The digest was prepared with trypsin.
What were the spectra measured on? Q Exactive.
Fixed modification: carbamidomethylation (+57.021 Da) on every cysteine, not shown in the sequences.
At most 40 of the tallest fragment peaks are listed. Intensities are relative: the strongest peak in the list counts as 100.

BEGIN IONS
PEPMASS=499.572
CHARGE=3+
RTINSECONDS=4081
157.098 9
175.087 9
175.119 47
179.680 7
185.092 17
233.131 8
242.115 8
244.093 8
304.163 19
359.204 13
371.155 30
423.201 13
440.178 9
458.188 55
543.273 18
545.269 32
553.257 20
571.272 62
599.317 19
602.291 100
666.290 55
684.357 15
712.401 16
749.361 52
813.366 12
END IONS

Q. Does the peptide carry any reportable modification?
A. Yes, list oxidation on M13.

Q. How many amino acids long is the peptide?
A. The peptide is 14 residues long.

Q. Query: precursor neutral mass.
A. Neutral mass: 1495.694 Da; formula: (m/z − 1.00728) × 3.

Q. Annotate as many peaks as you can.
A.
175.119,y1 +R
423.201,y3 +TM[Oxidation]
666.290,y6 +GGE
185.092,b2 +SP
458.188,b5 +SGE
571.272,b6 +I
684.357,b7 +I
359.204,y3-64
545.269,y5-64
602.291,y6-64
749.361,y7-64
440.178,b5-18
553.257,b6-18
157.098,a2
242.115,internal PSG
244.093,internal GGE
371.155,internal PSGE

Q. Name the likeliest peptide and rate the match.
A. SPSGEIIFGGETM[Oxidation]R [confident, 99%]

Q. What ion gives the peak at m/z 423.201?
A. What appears at m/z 423.201 is y3, namely the last 3 residues (TMR), charge 1+.